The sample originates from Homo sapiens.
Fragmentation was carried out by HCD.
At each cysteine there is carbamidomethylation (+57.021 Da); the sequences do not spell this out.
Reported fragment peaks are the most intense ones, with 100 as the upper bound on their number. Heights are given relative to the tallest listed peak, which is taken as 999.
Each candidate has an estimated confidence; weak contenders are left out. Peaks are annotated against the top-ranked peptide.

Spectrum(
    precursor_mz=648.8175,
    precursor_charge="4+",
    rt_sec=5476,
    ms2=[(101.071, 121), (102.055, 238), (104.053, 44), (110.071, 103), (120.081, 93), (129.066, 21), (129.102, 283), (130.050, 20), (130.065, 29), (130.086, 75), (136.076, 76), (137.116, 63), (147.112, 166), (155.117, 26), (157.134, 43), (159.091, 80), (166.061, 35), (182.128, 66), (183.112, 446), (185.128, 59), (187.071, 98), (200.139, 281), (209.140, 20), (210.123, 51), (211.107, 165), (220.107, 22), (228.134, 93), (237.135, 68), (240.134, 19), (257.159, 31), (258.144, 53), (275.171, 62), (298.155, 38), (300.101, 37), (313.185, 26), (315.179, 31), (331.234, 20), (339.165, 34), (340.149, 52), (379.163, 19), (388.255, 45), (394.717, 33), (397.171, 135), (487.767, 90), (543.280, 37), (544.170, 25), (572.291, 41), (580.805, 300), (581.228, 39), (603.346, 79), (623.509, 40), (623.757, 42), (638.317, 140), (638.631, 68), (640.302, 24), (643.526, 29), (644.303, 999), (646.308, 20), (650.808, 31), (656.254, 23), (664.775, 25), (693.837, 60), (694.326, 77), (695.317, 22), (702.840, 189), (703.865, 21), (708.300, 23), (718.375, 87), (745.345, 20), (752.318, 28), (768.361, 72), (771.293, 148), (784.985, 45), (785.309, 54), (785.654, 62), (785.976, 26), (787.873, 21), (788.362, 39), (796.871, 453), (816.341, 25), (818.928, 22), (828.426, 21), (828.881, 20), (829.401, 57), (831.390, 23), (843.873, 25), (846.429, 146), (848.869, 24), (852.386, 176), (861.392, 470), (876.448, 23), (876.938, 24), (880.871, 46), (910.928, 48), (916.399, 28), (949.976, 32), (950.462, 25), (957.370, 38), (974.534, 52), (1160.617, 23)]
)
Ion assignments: immonium Q (101.071); immonium E (102.055); immonium M (104.053); y1-H2O (129.102); y1-NH3 (130.086); y1 (147.112); immonium W (159.091); int EG (187.071); int QV-CO (200.139); int QV (228.134); y2-H2O (257.159); y2-NH3 (258.144); y2 (275.171); int WK (315.179); y3 (388.255); y8 2+ (487.767); y9-NH3 2+ (572.291); y9 2+ (580.805); y5 (603.346); y10 2+ (638.317); y11-H2O 2+ (693.837); y11-NH3 2+ (694.326); y11 2+ (702.840); b12-NH3 2+ (708.300); y6 (718.375); y12 2+ (768.361); y13-H2O 2+ (787.873); y13-NH3 2+ (788.362); y13 2+ (796.871); y7-H2O (828.426); y7-NH3 (829.401); y7 (846.429); y14-H2O 2+ (852.386); y14 2+ (861.392); y15 2+ (910.928); y8 (974.534)
Best candidate: MGLWRQVEGMEDWKQDSQLQK, very high, 99%
PTMs: none | Chemical formula: C112H174N32O35S2 | Monoisotopic mass: 2591.2261 Da | Precursor error: +5.7 ppm | Matched intensity: 52% | Bonds covered: 14 of 20 | From protein: Zinc-alpha-2-glycoprotein (AZGP1, P25311) | Position in protein: 71-91 | Taxon: Homo sapiens | Measured neutral mass: 2591.241 Da | Order taken from the database: M1-Q6, S17-Q18